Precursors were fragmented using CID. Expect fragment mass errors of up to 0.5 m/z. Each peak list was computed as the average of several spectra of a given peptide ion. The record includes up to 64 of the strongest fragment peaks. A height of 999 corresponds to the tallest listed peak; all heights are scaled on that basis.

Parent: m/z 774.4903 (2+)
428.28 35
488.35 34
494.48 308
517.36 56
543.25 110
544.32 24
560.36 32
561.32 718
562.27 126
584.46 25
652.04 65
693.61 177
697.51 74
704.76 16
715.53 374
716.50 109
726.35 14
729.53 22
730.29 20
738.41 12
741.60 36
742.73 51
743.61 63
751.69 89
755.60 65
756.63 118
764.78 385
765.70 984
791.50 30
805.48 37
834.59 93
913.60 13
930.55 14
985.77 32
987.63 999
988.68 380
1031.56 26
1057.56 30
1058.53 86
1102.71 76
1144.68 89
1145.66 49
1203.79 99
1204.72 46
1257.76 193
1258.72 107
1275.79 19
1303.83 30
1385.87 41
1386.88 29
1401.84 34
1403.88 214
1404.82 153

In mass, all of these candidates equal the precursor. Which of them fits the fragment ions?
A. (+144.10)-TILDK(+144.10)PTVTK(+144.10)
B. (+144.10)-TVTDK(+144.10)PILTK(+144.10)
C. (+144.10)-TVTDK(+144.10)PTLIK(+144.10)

C; (+144.10)-TVTDK(+144.10)PTLIK(+144.10). Tally of matched b and y ions: 3 for A, 9 for B and 12 for C.

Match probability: 99%
Interpreted peaks: b3-H2O+ at 428.28, y6++ at 494.48, y3+ at 517.36, b4-H2O+ at 543.25, b4+ at 561.32, b4+ isotope at 562.27, y9++ at 652.04, y5-H2O+ at 697.51, y5+ at 715.53, y5+ isotope at 716.50, p-H2O++ at 765.70, a5+ at 805.48, b6-NH3+ at 913.60, b6+ at 930.55, y6+ at 987.63, y6+ isotope at 988.68, b7+ at 1031.56, y7+ at 1102.71, b8+ at 1144.68, b8+ isotope at 1145.66, y8+ at 1203.79, y8+ isotope at 1204.72, b9+ at 1257.76, b9+ isotope at 1258.72